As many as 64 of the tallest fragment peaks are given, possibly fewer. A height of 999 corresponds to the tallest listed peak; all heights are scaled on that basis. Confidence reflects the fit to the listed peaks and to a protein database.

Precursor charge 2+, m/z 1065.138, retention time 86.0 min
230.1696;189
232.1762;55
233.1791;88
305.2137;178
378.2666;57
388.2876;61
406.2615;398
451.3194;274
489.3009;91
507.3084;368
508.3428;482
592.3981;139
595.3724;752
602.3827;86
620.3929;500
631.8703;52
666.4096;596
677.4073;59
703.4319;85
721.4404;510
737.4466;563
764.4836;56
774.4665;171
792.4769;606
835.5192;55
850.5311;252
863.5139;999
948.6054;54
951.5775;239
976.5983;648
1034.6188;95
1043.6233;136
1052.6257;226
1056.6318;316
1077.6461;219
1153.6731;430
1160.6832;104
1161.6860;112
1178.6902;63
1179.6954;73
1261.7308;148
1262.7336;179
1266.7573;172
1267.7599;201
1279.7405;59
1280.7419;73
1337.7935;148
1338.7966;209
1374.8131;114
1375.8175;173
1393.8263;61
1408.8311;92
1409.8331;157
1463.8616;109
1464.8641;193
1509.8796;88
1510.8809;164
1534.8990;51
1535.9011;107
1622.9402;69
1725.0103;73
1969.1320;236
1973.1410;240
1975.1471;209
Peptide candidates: {"[TMTpro]-TTLTAAITTTLAASGK[TMTpro]": 0.99}
Formula: C81[13C]14H167N19[15N]4O30
Calculated monoisotopic mass: 2128.2600 Da
Bond coverage: 15 of 15
Source protein: Elongation factor Tu (tuf, Q6MJ00)
Location: 26-41
Organism: Bdellovibrio bacteriovorus
Neutral mass: 2128.261 Da
Fragment assignments: 305.2137 = tag ion, 378.2666 = a1, 406.2615 = b1, 451.3194 = y1, 489.3009 = b2-H2O, 507.3084 = b2, 508.3428 = y2, 592.3981 = a3, 595.3724 = y3, 602.3827 = b3-H2O, 620.3929 = b3, 666.4096 = y4, 703.4319 = b4-H2O, 721.4404 = b4, 737.4466 = y5, 764.4836 = a5, 774.4665 = b5-H2O, 792.4769 = b5, 835.5192 = a6, 850.5311 = y6, 863.5139 = b6, 948.6054 = a7, 951.5775 = y7, 976.5983 = b7, 1034.6188 = y8-H2O, 1052.6257 = y8, 1056.6318 = parent-NH3++, 1077.6461 = b8, 1153.6731 = y9, 1160.6832 = b9-H2O, 1161.6860 = b9-H2O isotope, 1178.6902 = b9, 1179.6954 = b9 isotope, 1261.7308 = b10-H2O, 1262.7336 = b10-H2O isotope, 1266.7573 = y10, 1267.7599 = y10 isotope, 1279.7405 = b10, 1280.7419 = b10 isotope, 1337.7935 = y11, 1338.7966 = y11 isotope, 1374.8131 = b11-H2O, 1375.8175 = b11-H2O isotope, 1408.8311 = y12, 1409.8331 = y12 isotope, 1463.8616 = b12, 1464.8641 = b12 isotope, 1509.8796 = y13, 1534.8990 = b13

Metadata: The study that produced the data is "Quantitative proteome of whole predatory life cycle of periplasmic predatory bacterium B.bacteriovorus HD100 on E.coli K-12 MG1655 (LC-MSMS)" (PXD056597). Sample: Bdellovibrio bacteriovorus HD100. Recorded for this sample: strain: HD100 and K-12 MG1655; material: cell pellet; genotype: wild type; medium: Ca/HEPES buffer. The peptides result from digestion with trypsin. The instrument used was Orbitrap Fusion Lumos.